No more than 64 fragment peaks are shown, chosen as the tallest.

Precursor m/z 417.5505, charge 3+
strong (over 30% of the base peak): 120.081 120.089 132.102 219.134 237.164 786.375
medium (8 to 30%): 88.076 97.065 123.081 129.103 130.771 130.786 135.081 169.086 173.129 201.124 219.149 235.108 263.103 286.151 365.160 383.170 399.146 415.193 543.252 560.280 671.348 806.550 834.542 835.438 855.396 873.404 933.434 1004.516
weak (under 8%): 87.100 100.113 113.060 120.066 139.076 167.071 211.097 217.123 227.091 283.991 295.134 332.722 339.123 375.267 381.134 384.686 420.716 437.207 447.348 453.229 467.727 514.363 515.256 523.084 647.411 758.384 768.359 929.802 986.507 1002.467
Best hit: REEQKDFVSL
ID confidence: 99%
Modifications: none; Calculated mass: 1249.6303 Da; Precursor mass error: -0.5 ppm; Bond coverage: 7 of 9; Observed mass: 1249.630 Da; Order not fixed by the main ion series: R1-E2, F7-V8
Ions assigned: 120.081 is imm F, 132.102 is y1, 201.124 is y2-H2O, 219.134 is y2, 235.108 is DF-CO internal, 263.103 is DF internal, 286.151 is b2, 384.686 is b6-H2O²⁺, 415.193 is b3, 515.256 is a4, 543.252 is b4, 560.280 is b9²⁺, 671.348 is b5, 758.384 is a6, 768.359 is b6-H2O, 786.375 is b6

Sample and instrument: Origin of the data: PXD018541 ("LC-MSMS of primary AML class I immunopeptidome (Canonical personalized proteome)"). The sample was prepared from Homo sapiens. Sample details: material: leukemic blasts; clinical group: acute myeloid leukemia; extract: MHC class I peptides. Measurement was carried out with no protease digestion. Instrument of acquisition: Q Exactive HF.